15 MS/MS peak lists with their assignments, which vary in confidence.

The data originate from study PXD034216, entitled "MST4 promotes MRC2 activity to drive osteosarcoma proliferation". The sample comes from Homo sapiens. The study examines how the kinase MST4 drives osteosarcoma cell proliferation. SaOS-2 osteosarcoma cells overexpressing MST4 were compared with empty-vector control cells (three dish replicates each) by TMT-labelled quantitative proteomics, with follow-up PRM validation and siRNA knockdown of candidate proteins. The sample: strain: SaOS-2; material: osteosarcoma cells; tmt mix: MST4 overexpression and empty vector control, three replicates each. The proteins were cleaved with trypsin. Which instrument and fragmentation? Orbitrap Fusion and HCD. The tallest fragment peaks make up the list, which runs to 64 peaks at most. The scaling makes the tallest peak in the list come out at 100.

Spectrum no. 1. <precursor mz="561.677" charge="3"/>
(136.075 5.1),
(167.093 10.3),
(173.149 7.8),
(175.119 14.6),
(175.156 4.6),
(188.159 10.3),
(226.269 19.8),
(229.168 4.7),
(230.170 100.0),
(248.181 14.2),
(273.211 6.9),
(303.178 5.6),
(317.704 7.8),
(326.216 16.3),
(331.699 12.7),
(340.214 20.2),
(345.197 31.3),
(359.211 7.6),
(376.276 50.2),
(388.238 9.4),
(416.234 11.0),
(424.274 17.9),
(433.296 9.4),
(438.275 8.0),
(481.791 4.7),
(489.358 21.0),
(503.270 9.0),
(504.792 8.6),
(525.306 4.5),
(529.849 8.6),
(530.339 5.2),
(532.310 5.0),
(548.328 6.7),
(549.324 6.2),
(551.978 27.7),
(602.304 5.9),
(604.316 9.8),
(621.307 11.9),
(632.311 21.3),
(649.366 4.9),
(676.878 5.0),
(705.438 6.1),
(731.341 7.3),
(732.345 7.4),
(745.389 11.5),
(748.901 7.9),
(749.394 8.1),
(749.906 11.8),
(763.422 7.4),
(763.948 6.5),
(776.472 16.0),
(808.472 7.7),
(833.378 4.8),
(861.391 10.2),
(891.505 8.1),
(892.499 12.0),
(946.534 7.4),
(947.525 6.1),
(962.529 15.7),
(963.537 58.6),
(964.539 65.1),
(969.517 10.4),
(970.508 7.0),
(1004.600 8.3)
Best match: [+229.1629]-RVH[+57.0215]PVSTMIK[+229.1629]
Estimated probability: 0.70
Alternative assignments: anything else (prob. 0.30)
Marked peaks:
230.170 → tag ion
331.699 → b3-NH3 2+
340.214 → b3 2+
376.276 → y1
438.275 → b5 2+
481.791 → b6 2+
489.358 → y2
532.310 → b7 2+
776.472 → b4
808.472 → y5
1004.600 → y7

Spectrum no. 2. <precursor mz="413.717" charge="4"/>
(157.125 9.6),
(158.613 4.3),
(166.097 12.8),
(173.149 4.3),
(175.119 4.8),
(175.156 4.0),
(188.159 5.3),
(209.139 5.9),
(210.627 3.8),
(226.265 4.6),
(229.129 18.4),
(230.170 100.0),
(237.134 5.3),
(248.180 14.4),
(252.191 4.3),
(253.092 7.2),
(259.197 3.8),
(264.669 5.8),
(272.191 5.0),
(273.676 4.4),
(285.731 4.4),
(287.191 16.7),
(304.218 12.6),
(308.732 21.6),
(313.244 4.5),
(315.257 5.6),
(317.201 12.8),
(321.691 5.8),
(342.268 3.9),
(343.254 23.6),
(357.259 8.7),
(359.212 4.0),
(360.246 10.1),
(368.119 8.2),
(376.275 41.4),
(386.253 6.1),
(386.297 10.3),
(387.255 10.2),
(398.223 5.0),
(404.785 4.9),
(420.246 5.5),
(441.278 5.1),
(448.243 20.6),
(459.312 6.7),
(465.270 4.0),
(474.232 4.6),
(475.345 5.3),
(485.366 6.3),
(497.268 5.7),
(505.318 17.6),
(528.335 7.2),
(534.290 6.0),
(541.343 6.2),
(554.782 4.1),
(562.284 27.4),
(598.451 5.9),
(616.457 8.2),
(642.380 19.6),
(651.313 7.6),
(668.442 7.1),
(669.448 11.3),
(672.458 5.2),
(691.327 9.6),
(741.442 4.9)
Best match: [+229.1629]-GQEN[+0.9840]DHVHEK[+229.1629]
Estimated probability: 0.95
Share of listed intensity explained: 37%
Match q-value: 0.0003
Marked peaks:
230.170 → tag ion
259.197 → a1
287.191 → b1
321.691 → y3 2+
368.119 → N[+0.9840]DH internal
376.275 → y1
387.255 → a2
398.223 → b2-NH3
497.268 → y6 2+
505.318 → y2
554.782 → y7 2+
642.380 → y3
741.442 → y4

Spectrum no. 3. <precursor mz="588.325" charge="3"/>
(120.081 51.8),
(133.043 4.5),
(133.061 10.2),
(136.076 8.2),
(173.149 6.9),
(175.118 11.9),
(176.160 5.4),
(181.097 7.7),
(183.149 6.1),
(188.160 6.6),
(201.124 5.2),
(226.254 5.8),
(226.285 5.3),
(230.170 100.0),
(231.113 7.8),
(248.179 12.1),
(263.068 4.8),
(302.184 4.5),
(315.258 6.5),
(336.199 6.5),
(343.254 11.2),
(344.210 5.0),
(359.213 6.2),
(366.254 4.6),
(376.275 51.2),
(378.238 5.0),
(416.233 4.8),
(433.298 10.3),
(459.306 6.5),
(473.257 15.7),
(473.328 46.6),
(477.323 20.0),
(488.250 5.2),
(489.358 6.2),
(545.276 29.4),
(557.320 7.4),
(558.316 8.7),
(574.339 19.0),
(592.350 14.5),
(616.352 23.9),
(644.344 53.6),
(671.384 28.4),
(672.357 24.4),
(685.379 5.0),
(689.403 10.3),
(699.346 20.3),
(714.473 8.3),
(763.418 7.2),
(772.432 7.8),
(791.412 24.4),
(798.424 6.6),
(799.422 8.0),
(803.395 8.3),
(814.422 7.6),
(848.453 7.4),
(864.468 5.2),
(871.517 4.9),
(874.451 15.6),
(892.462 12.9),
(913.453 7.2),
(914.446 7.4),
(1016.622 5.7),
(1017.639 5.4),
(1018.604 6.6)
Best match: unassigned

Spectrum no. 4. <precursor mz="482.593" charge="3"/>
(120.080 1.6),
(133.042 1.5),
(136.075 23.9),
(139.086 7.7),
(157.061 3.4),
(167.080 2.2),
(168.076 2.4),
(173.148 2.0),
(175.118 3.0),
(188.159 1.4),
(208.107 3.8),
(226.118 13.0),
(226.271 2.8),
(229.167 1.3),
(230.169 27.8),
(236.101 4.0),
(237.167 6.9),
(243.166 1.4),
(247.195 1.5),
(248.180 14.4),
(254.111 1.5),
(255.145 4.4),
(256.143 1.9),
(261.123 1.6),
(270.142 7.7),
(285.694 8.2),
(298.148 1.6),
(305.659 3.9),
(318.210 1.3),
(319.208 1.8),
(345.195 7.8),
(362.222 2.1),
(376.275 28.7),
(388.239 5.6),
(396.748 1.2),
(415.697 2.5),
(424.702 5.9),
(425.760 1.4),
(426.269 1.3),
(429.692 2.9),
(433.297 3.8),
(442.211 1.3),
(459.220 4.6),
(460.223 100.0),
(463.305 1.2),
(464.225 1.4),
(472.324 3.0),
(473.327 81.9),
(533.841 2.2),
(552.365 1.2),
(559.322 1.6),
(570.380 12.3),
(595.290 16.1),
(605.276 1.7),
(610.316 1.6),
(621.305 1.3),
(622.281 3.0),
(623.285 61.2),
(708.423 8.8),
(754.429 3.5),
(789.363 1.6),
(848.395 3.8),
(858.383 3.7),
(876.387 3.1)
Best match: [+229.1629]-DDYPS[-18.0106]SPPK[+229.1629]
Estimated probability: 0.45
Alternative assignments: [+229.1629]-DDYPSS[-18.0106]PPK[+229.1629] (prob. 0.40)
Marked peaks, assuming the first:
136.075 → immonium Y
139.086 → PS[-18.0106]-CO internal
157.061 → S[-18.0106]S internal
167.080 → PS[-18.0106] internal
230.169 → tag ion
236.101 → PS[-18.0106]S-H2O internal
237.167 → y2 2+
254.111 → PS[-18.0106]S internal
261.123 → YP internal
285.694 → y3 2+
345.195 → b1
376.275 → y1
442.211 → b2-H2O
460.223 → b2
473.327 → y2
552.365 → y3-H2O
570.380 → y3
595.290 → a3
605.276 → b3-H2O
623.285 → b3
708.423 → y5-H2O
789.363 → b5
848.395 → a6
858.383 → b6-H2O
876.387 → b6

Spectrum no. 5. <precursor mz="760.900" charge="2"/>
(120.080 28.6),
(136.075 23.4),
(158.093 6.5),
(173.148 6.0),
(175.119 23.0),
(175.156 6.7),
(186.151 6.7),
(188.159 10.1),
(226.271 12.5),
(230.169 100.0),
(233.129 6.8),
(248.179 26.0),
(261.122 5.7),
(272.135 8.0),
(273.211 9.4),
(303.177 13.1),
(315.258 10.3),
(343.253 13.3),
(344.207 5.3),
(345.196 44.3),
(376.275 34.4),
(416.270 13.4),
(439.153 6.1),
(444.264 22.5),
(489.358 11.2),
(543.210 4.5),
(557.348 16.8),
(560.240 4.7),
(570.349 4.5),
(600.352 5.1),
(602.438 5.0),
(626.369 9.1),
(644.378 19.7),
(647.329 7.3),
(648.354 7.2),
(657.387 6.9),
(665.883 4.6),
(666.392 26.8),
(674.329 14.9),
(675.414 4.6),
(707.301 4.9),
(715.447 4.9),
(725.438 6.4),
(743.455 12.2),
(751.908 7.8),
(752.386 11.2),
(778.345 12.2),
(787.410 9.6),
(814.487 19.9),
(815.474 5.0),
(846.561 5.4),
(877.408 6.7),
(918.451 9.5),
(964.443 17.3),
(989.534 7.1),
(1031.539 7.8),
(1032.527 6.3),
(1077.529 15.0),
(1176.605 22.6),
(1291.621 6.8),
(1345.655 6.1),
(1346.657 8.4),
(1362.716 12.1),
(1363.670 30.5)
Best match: [+229.1629]-DVLSVAFSS[-18.0106]DNR
Estimated probability: 0.35
Alternative assignments: [+229.1629]-DVLSVAFS[-18.0106]SDNR (prob. 0.35); [+229.1629]-DVLSVAFSSD[-18.0106]NR (prob. 0.15)
Marked peaks, assuming the first:
120.080 → immonium F
158.093 → y1-NH3
175.119 → y1
230.169 → tag ion
272.135 → y2-NH3
345.196 → b1
416.270 → a2
444.264 → b2
543.210 → y5-NH3
557.348 → b3
560.240 → y5
626.369 → b4-H2O
644.378 → b4
707.301 → y6
715.447 → a5
725.438 → b5-H2O
743.455 → b5
752.386 → precursor-NH3 2+
778.345 → y7
814.487 → b6
877.408 → y8
964.443 → y9
1077.529 → y10
1176.605 → y11

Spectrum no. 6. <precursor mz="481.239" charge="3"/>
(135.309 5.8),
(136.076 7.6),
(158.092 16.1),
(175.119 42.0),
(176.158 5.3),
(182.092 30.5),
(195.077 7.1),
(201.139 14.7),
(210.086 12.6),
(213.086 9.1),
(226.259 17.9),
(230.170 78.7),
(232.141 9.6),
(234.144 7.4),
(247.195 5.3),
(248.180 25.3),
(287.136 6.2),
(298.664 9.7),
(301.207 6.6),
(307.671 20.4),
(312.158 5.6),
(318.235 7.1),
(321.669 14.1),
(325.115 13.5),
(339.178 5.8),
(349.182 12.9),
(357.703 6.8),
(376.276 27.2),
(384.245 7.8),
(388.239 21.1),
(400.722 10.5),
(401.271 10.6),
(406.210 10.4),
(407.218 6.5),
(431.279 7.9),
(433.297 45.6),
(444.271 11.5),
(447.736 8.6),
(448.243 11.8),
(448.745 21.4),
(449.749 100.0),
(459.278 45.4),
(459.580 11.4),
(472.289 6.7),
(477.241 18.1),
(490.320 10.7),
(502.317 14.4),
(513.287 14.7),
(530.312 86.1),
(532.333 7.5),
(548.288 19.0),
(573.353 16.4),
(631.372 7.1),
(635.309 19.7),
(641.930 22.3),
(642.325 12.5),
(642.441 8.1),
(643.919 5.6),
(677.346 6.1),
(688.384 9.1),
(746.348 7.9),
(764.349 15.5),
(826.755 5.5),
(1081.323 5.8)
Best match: [+229.1629]-SAAAM[+15.9949]ESAQSSR picked at isotope +1
Estimated probability: 0.99
Share of listed intensity explained: 37%
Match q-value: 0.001
Marked peaks:
158.092 → y1-NH3
175.119 → y1
230.170 → tag ion
287.136 → SAQ internal
349.182 → y3
388.239 → b2
431.279 → a3
459.278 → b3
477.241 → y4
502.317 → a4
530.312 → b4
635.309 → y6
677.346 → b5
746.348 → y7-H2O
764.349 → y7

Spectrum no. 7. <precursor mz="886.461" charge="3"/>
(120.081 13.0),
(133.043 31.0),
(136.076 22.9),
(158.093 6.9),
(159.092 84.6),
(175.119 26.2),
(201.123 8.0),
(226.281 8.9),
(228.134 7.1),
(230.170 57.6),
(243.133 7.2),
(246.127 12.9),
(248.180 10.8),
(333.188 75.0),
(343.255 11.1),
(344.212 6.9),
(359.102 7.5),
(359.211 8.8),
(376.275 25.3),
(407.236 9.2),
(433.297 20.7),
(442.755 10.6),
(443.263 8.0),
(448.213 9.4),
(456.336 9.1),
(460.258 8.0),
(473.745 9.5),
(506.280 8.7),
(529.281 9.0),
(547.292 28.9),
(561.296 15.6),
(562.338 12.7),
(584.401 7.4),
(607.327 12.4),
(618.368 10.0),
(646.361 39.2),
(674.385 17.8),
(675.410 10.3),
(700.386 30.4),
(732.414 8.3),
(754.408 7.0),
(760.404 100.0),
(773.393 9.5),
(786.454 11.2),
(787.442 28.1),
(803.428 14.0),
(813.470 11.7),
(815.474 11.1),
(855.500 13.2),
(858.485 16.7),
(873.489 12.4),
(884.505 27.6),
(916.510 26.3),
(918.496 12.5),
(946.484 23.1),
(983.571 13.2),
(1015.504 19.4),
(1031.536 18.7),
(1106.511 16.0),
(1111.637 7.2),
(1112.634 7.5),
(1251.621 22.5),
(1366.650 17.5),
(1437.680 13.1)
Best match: [+229.1629]-IISENSMDSAISDATSELEGK[+229.1629] picked at isotope +2
Estimated probability: 0.80
Alternative assignments: anything else (prob. 0.20)
Marked peaks:
230.170 → tag ion
343.255 → b1
376.275 → y1
433.297 → y2
456.336 → b2
562.338 → y3
786.454 → b5
787.442 → y5-NH3
873.489 → b6

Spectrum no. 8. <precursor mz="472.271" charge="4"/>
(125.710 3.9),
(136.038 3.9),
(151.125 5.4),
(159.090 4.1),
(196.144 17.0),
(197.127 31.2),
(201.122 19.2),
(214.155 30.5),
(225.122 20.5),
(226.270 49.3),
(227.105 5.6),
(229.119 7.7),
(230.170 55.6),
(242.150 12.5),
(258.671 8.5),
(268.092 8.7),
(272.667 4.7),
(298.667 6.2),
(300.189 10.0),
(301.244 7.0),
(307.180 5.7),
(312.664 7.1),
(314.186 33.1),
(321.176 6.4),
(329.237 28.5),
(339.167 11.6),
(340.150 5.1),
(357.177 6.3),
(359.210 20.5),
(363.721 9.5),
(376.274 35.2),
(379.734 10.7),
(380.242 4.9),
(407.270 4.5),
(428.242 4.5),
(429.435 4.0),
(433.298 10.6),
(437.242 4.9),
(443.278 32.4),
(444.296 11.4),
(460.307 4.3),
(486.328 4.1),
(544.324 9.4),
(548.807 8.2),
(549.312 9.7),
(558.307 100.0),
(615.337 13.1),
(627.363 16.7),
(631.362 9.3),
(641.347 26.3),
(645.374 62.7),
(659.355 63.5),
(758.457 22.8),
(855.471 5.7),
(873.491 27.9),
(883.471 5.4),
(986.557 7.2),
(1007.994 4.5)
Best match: [+229.1629]-VNDTIQIDLET[-18.0106]GK[+229.1629]
Estimated probability: 0.85
Alternative assignments: [+229.1629]-VNDTIQIDLE[-18.0106]TGK[+229.1629] (prob. 0.05)
Share of listed intensity explained: 69%
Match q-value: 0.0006
Marked peaks, assuming the first:
201.122 → ID-CO internal
214.155 → IQ-CO internal
229.119 → ID internal
230.170 → tag ion
242.150 → IQ internal
258.671 → y3 2+
301.244 → a1
314.186 → y4-H2O 2+
329.237 → b1
357.177 → QID internal
376.274 → y1
379.734 → y5 2+
428.242 → y6-H2O 2+
433.298 → y2
437.242 → y6 2+
443.278 → b2
548.807 → y8-H2O 2+
549.312 → y8-NH3 2+
558.307 → b3
627.363 → y4-H2O
631.362 → a4
641.347 → b4-H2O
645.374 → y4
659.355 → b4
758.457 → y5
855.471 → y6-H2O
873.491 → y6
883.471 → b6-NH3
986.557 → y7

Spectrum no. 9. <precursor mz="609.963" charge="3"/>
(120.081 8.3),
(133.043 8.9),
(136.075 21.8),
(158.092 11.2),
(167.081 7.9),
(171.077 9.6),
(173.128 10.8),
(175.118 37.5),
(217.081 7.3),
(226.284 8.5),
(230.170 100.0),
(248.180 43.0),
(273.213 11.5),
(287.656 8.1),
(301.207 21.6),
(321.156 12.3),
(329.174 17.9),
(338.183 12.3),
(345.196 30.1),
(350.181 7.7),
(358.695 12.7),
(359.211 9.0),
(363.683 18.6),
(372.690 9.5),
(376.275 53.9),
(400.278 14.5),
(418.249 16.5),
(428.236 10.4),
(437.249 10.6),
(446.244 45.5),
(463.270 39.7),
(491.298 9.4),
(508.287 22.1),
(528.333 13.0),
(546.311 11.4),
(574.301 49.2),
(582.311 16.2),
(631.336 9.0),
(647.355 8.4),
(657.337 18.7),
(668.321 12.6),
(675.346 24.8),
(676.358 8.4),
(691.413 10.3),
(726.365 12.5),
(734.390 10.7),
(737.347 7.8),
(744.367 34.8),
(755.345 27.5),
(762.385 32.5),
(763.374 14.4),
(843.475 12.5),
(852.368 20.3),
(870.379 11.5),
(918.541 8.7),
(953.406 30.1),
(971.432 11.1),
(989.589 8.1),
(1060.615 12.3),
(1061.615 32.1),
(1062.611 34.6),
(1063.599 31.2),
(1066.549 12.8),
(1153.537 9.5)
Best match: [+229.1629]-DTQTS[-18.0106]ITDSC[+57.0215]AVYR
Estimated probability: 0.50
Alternative assignments: [+229.1629]-DTQT[-18.0106]SITDSC[+57.0215]AVYR (prob. 0.20); [+229.1629]-DTQTSIT[-18.0106]DSC[+57.0215]AVYR (prob. 0.15); anything else (prob. 0.15)
Marked peaks, assuming the first:
133.043 → immonium C(cam)
136.075 → immonium Y
158.092 → y1-NH3
171.077 → TS[-18.0106] internal
175.118 → y1
217.081 → TD internal
230.170 → tag ion
321.156 → y2-NH3
338.183 → y2
345.196 → b1
418.249 → a2
428.236 → b2-H2O
437.249 → y3
446.244 → b2
508.287 → y4
546.311 → a3
574.301 → b3
647.355 → a4
657.337 → b4-H2O
668.321 → y5
675.346 → b4
726.365 → b5-H2O
737.347 → y6-H2O
744.367 → b5
755.345 → y6
852.368 → y7-H2O
870.379 → y7
953.406 → y8-H2O
971.432 → y8
1153.537 → y10

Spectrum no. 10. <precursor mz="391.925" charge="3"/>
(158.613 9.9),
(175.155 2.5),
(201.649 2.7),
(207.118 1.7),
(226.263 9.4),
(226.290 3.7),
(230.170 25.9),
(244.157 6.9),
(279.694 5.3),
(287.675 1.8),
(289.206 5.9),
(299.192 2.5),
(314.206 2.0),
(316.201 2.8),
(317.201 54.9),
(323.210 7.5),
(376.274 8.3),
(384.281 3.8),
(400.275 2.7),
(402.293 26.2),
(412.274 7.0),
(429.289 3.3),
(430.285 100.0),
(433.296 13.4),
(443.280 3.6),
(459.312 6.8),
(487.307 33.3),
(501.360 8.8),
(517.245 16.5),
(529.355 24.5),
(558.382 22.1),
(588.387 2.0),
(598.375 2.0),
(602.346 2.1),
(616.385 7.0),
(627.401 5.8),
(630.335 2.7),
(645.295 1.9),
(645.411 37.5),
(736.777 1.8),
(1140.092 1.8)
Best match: [+229.1629]-SLVSVT[-18.0106]K[+229.1629]
Estimated probability: 0.90
Share of listed intensity explained: 74%
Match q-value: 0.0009
Marked peaks:
230.170 → tag ion
279.694 → y3 2+
289.206 → a1
314.206 → y4-H2O 2+
317.201 → b1
323.210 → y4 2+
376.274 → y1
402.293 → a2
412.274 → b2-H2O
429.289 → y6 2+
430.285 → b2
459.312 → y2
501.360 → a3
529.355 → b3
558.382 → y3
588.387 → a4
598.375 → b4-H2O
616.385 → b4
627.401 → y4-H2O
645.411 → y4

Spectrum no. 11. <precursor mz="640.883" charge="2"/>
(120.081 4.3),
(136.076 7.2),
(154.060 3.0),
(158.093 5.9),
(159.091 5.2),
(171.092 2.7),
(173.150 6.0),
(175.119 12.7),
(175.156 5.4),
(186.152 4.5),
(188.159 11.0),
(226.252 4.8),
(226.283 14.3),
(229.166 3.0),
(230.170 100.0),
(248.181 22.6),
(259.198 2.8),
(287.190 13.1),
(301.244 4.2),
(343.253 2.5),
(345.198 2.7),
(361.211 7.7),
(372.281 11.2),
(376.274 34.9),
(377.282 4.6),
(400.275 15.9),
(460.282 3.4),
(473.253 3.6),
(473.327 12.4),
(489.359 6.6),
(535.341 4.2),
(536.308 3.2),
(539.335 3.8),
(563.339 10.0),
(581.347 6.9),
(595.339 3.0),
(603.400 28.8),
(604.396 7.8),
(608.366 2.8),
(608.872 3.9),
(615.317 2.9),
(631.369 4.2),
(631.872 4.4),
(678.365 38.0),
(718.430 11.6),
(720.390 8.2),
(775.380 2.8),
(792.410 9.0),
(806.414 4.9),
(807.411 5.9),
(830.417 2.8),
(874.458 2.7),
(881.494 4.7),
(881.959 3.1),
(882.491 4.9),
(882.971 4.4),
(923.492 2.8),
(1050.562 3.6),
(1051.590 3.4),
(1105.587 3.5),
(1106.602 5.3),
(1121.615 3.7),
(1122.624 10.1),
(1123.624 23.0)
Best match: [+229.1629]-GIYN[+0.9840]NIK[+229.1629]
Estimated probability: 0.99
Share of listed intensity explained: 53%
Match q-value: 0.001
Marked peaks:
136.076 → immonium Y
230.170 → tag ion
259.198 → a1
287.190 → b1
372.281 → a2
376.274 → y1
400.275 → b2
489.359 → y2
535.341 → a3
563.339 → b3
603.400 → y3
631.872 → precursor-H2O 2+
678.365 → b4
718.430 → y4
775.380 → b5-NH3
792.410 → b5
881.494 → y5
882.491 → y5 iso1

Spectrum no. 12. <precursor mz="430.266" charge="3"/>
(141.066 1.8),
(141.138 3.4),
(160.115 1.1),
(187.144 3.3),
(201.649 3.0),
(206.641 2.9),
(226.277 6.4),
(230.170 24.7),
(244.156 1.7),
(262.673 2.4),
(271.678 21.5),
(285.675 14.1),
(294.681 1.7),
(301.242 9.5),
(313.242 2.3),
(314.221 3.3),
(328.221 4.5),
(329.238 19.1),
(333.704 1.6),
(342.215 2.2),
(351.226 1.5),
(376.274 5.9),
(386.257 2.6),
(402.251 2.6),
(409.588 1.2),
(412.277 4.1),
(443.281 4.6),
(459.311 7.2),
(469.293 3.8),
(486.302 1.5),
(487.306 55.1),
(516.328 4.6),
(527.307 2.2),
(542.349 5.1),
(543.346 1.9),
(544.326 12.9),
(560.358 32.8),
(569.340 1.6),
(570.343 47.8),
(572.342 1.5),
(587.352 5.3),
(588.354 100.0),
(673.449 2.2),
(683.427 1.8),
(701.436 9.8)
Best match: [+229.1629]-VTGTLET[-18.0106]K[+229.1629]
Estimated probability: 0.70
Alternative assignments: [+229.1629]-VTGT[-18.0106]LETK[+229.1629] (prob. 0.10); anything else (prob. 0.20)
Marked peaks, assuming the first:
230.170 → tag ion
285.675 → y3-H2O 2+
294.681 → y3 2+
301.242 → a1
329.238 → b1
342.215 → y4-H2O 2+
351.226 → y4 2+
376.274 → y1
412.277 → b2-H2O
459.311 → y2
469.293 → b3-H2O
487.306 → b3
560.358 → a4
570.343 → b4-H2O
588.354 → b4
683.427 → b5-H2O
701.436 → b5

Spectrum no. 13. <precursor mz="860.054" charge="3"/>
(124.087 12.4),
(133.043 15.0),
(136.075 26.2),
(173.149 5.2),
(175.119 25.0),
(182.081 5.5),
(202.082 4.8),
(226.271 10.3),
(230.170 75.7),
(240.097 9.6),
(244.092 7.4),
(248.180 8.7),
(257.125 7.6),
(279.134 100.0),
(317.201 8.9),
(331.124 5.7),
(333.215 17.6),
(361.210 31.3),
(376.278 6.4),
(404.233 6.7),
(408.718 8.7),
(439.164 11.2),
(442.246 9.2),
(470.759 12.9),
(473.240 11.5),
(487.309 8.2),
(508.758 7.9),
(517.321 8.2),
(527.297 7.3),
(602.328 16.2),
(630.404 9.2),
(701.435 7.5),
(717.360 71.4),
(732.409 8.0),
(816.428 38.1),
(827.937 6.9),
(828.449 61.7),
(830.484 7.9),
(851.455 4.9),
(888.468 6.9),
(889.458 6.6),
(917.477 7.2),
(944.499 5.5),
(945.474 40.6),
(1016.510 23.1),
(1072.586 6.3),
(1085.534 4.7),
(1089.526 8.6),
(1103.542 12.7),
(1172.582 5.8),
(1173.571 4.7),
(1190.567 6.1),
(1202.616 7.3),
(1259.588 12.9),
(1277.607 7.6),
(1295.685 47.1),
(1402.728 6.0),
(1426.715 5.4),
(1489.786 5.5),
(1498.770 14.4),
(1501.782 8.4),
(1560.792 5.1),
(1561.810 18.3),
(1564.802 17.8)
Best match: [+229.1629]-SGLDDVEASSSYSNEQQLC[+57.0215]PY
Estimated probability: 0.99
Share of listed intensity explained: 50%
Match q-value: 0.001
Marked peaks:
133.043 → immonium C(cam)
136.075 → immonium Y
182.081 → y1
230.170 → tag ion
279.134 → y2
317.201 → b1
331.124 → SNE internal
439.164 → y3
487.309 → b3
602.328 → b4
717.360 → b5
816.428 → b6
917.477 → a7
945.474 → b7
1016.510 → b8
1085.534 → b9-H2O
1103.542 → b9
1190.567 → b10
1259.588 → b11-H2O
1277.607 → b11

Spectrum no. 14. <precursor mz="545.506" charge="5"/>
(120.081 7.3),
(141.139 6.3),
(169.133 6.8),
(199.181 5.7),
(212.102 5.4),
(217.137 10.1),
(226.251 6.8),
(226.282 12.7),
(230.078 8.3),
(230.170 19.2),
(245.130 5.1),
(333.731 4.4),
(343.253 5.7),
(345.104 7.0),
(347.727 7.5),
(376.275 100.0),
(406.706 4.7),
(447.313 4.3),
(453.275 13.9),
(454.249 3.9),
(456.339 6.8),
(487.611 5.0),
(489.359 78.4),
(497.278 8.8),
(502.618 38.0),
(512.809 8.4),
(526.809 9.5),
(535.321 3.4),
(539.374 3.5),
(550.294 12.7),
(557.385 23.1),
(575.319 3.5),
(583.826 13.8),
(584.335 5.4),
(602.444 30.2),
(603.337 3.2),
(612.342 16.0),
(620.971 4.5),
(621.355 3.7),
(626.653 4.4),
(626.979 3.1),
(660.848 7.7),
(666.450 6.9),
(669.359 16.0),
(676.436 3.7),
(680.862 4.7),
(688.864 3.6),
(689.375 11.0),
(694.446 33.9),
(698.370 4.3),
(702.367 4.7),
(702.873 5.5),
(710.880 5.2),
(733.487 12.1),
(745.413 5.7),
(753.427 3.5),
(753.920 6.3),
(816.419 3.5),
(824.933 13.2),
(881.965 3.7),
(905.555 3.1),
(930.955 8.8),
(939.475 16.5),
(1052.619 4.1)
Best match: [+229.1629]-IITHPNFNGNT[-18.0106]LDNDIMLIK[+229.1629]
Estimated probability: 0.85
Alternative assignments: anything else (prob. 0.15)
Share of listed intensity explained: 71%
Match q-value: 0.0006
Marked peaks:
120.081 → immonium F
212.102 → PN internal
230.078 → DN internal
230.170 → tag ion
343.253 → b1
345.104 → DND internal
347.727 → b4 2+
376.275 → y1
453.275 → b6 2+
456.339 → b2
489.359 → y2
526.809 → b7 2+
539.374 → b3-H2O
557.385 → b3
575.319 → b8-NH3 2+
583.826 → b8 2+
602.444 → y3
603.337 → b9-H2O 2+
612.342 → b9 2+
660.848 → b10-NH3 2+
666.450 → a4
669.359 → b10 2+
676.436 → b4-H2O
694.446 → b4
702.367 → b11-NH3 2+
702.873 → b11-NH3 2+ iso1
710.880 → b11 2+
733.487 → y4
816.419 → b13-NH3 2+
824.933 → b13 2+
881.965 → b14 2+
905.555 → b6
930.955 → b15-NH3 2+
939.475 → b15 2+
1052.619 → b7

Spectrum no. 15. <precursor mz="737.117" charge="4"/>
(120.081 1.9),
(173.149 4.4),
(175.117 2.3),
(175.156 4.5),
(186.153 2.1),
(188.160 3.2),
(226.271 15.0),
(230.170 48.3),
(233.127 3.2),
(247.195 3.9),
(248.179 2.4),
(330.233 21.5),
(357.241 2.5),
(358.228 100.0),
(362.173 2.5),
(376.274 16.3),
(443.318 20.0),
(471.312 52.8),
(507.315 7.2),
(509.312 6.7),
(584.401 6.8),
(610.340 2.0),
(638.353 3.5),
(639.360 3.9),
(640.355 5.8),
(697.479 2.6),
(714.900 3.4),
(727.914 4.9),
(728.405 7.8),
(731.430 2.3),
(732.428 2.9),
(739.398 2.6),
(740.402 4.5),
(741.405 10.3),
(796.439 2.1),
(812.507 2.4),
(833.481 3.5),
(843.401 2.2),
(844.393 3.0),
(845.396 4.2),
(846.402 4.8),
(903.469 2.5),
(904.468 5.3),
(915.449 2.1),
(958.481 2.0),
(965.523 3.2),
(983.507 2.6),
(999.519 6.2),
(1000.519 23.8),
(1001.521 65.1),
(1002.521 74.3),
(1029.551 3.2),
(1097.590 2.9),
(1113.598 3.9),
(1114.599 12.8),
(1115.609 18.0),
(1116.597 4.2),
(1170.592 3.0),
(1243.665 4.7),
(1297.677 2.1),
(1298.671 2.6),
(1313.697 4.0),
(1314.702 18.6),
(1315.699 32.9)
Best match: [+229.1629]-QLLLDC[+57.0215]GLGN[+0.9840]GSTSESGTESVVAQHR
Estimated probability: 0.80
Alternative assignments: anything else (prob. 0.20)
Marked peaks:
175.117 → y1
230.170 → tag ion
330.233 → a1
358.228 → b1
443.318 → a2
471.312 → b2
584.401 → b3
610.340 → y5
697.479 → b4
796.439 → y7
812.507 → b5
1029.551 → b7
1170.592 → y11
1297.677 → b10-NH3
1298.671 → b10-NH3 iso1
1314.702 → b10